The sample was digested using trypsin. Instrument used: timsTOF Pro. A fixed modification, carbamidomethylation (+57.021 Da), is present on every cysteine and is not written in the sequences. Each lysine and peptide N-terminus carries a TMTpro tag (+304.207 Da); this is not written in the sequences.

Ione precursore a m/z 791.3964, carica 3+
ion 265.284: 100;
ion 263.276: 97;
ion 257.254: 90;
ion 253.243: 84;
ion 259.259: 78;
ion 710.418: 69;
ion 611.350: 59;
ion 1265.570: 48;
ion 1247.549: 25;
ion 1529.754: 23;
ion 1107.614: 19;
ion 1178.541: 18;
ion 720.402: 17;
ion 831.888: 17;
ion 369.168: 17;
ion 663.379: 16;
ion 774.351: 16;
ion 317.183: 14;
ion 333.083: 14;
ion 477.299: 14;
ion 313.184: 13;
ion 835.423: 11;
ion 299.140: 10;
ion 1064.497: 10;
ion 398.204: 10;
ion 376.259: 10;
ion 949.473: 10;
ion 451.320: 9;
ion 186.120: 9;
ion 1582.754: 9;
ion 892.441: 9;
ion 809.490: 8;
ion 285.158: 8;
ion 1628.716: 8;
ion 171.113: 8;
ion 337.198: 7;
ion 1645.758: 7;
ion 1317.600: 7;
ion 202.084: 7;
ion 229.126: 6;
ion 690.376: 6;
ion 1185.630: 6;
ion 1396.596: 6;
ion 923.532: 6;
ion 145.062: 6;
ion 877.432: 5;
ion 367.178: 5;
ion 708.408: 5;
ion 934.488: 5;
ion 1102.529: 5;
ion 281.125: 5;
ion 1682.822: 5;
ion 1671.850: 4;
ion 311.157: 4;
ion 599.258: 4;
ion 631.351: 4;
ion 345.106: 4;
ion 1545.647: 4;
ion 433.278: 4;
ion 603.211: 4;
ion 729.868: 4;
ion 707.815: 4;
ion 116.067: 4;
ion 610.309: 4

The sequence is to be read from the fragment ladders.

The precursor appears at m/z 791.3964 with charge 3+; its neutral mass is 2371.167 Da.

y series | from C-terminus | start H2O + H+ (19.018):
y1 451.320: +432.302 = K(+304.21)
y2 611.350: +160.030 = C(+57.02)
y3 710.418: +99.068 = V
y4 809.490: +99.072 = V
y5 923.532: +114.042 = N
y7 1107.614: +184.082 = a mass that would fit P + S
Subtracting the last y ion from MH+: 1264.56 = an unresolved gap

b series, read from the N-terminus, beginning at a proton (1.007):
b2 477.299: +476.292 = a mass that would fit A + T, after taking off the terminal +304.21
b3 663.379: +186.080 = W
b4 720.402: +57.023 = G
b5 835.423: +115.021 = D
b6 892.441: +57.018 = G
b7 949.473: +57.032 = G
b8 1064.497: +115.024 = D
b9 1178.541: +114.044 = N
b10 1265.570: +87.029 = S

These steps get as far as [476.292]WGDGGDNS[184.082]NVVCK, leaving the gaps open.

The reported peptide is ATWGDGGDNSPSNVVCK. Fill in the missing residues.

Gap 476.292 -> [TMTpro]-AT (476.292)
Gap 184.082 -> PS (184.085)
Calculated mass 2371.172 Da; observed 2371.167 Da.

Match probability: 0.99
Peaks accounted for: 345.106 internal DGGD, 398.204 internal PSNV, 451.320 y1, 477.299 b2, 611.350 y2, 663.379 b3, 710.418 y3, 720.402 b4, 809.490 y4, 835.423 b5, 892.441 b6, 923.532 y5, 949.473 b7, 1064.497 b8, 1107.614 y7, 1178.541 b9, 1247.549 b10-18, 1265.570 b10, 1645.758 b14-17